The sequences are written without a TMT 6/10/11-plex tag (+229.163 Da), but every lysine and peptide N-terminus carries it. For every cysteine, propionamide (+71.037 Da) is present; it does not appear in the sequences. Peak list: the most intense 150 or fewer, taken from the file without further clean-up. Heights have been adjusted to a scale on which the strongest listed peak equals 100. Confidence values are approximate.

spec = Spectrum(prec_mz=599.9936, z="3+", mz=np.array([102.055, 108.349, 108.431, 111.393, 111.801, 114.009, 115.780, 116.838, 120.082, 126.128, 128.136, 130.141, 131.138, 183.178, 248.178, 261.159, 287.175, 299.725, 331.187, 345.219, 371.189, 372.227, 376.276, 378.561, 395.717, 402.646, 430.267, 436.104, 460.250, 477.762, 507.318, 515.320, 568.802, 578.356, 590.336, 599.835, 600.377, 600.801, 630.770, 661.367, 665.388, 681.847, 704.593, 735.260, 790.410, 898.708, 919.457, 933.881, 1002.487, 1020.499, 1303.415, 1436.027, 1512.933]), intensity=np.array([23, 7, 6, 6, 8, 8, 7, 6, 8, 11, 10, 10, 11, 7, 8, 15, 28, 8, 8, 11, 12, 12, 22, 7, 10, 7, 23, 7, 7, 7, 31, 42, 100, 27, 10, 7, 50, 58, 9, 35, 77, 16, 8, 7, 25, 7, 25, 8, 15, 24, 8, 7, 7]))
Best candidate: ASTTAEETISAMK 99%
Modifications: only the fixed ones | Bond coverage: 9 of 12 | Taxon: Mus musculus | Observed mass: 1796.959 Da
Ions assigned: y1 at 376.276 | y2 at 507.318 | y3 at 578.356 | y4 at 665.388 | b4 at 590.336 | b5 at 661.367 | b6 at 790.410 | b7 at 919.457 | b8 at 1020.499 | b8-H2O at 1002.487 | imm. E at 102.055 | tag reporter at 126.128 | tag reporter at 128.136 | tag reporter at 130.141 | tag reporter at 131.138

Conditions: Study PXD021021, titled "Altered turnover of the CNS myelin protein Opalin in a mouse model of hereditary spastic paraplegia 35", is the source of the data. The sample is from Mus musculus. The sample: material: brain myelin; mixed conditions: wild type and FA2H knockout at 6, 13 and 17 months. The proteins underwent trypsin digestion. Measurements were performed with LTQ Orbitrap Velos as the instrument. Fragment m/z values are singly charged equivalents where a charge could be assigned, and as recorded otherwise.